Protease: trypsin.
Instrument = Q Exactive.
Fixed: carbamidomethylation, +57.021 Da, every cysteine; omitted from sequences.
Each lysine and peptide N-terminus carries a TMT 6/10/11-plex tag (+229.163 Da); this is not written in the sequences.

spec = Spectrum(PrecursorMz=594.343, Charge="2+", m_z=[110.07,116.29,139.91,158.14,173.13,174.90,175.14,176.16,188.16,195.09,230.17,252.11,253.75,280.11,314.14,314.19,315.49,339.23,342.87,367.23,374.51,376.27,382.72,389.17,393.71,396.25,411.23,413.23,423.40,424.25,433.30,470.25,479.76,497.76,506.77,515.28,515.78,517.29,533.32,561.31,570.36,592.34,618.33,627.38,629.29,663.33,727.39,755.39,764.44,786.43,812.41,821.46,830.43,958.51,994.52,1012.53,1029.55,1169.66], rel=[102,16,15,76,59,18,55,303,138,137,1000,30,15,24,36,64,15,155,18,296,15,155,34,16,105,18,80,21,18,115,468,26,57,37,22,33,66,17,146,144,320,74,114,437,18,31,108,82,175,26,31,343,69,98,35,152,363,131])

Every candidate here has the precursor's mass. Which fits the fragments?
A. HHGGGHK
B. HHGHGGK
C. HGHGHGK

It is C, HGHGHGK.

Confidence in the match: 0.99
Peak labels:
imm. H 110.07
int GH 195.09
intact tag 230.17
int GHG 252.11
y4(2+) 314.19
a1 339.23
b1 367.23
y1 376.27
y5(2+) 382.72
int GHGH 389.17
a2 396.25
y6(2+) 411.23
b2 424.25
y2 433.30
a3 533.32
b3 561.31
y3 570.36
b4 618.33
y4 627.38
b5 755.39
y5 764.44
b6 812.41
y6 821.46